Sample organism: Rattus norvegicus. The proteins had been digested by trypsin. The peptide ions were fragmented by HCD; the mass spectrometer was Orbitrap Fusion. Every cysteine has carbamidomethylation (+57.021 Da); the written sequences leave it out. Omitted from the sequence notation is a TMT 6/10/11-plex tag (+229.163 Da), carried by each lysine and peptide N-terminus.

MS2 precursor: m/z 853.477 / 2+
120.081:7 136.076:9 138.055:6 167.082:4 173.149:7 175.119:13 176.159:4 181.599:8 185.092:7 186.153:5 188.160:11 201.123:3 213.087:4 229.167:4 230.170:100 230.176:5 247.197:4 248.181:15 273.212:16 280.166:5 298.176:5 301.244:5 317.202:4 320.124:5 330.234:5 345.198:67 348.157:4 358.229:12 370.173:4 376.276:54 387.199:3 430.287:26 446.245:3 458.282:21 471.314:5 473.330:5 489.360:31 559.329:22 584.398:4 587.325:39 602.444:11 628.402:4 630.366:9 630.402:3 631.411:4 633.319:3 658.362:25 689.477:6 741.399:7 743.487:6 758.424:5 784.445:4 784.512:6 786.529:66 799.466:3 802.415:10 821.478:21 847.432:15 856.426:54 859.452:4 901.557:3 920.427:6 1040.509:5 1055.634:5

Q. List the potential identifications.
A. DIEAM(+15.99)DPSILK (99%)

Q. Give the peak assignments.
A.
mz,ion
376.276,y1
489.360,y2
602.444,y3
689.477,y4
786.529,y5
901.557,y6
345.198,b1
458.282,b2
587.325,b3
658.362,b4
920.427,b6
1055.634,y8-64
741.399,b5-64
856.426,b6-64
1040.509,b8-64
317.202,a1
430.287,a2
559.329,a3
630.366,a4
821.478,prec-64^2
167.082,int(PS-18)
185.092,int(PS)
201.123,int(SI)
213.087,int(DP)
280.166,int(PSI-18)
298.176,int(PSI)
230.170,tag ion

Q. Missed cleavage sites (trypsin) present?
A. No.

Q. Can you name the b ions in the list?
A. b1, b2, b3, b4 and b6.

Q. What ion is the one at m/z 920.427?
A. The peak at m/z 920.427 belongs to b6, i.e. the first 6 residues (DIEAMD), charge 1+.